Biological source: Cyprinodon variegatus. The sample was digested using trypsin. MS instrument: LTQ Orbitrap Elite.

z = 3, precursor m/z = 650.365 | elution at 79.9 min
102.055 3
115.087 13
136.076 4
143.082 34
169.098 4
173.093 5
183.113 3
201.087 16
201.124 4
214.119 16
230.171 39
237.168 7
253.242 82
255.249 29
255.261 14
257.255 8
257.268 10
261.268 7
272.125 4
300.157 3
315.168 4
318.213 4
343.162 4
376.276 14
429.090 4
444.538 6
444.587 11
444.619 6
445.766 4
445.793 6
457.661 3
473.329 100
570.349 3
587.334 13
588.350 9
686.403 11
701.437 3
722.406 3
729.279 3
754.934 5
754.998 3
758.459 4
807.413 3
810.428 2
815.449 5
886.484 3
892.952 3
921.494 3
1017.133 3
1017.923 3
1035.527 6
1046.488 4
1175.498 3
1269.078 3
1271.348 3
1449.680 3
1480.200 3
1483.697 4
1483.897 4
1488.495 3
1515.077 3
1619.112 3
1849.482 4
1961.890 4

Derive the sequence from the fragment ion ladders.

The precursor m/z of 650.365 at charge 3+ translates to a neutral mass of 1948.073 Da.

Reading the y ions from the C-terminus, with water plus a proton (19.018) as the start:
y1 376.276: +357.258 = K(+229.16)
y2 473.329: +97.053 = P
y3 588.350: +115.021 = D
y4 701.437: +113.087 = L/I
y5 758.459: +57.022 = G
What is left from the last y ion to MH+: 1190.62 = unidentified residues

b ladder, starting at 1.007 for a proton, read from the N-terminus:
b2 143.082: +142.075 = possibly A + A
b3 214.119: +71.037 = A
b4 343.162: +129.043 = E

Given the precursor mass, the b ion at 343.162 and the y ion at 758.459 break bonds that are 848.47 apart: unidentified residues

Sequence with mass gaps: [gap 142.075]AE[gap 848.47]GLDPK(tmt). I and L are not distinguished.

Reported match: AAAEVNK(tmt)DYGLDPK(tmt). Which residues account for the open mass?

142.075 = AA (calculated 142.074)
848.47 = VNK(tmt)DY (calculated 848.460)
Whole peptide: calculated 1948.067 Da, measured 1948.073.

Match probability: 99%
Marked peaks: {"y1": 376.28, "y2": 473.33, "y2 2+": 237.17, "y3": 588.35, "y4": 701.44, "y5": 758.46, "b2": 143.08, "b3": 214.12, "b4": 343.16, "y3-H2O": 570.35, "a2": 115.09, "a4": 315.17, "internal-AAE": 272.13, "internal-AEV": 300.16, "internal-NK(tmt)D": 587.33, "internal-VNK(tmt)D": 686.40, "immonium E": 102.06, "immonium Y": 136.08, "whole tag": 230.17}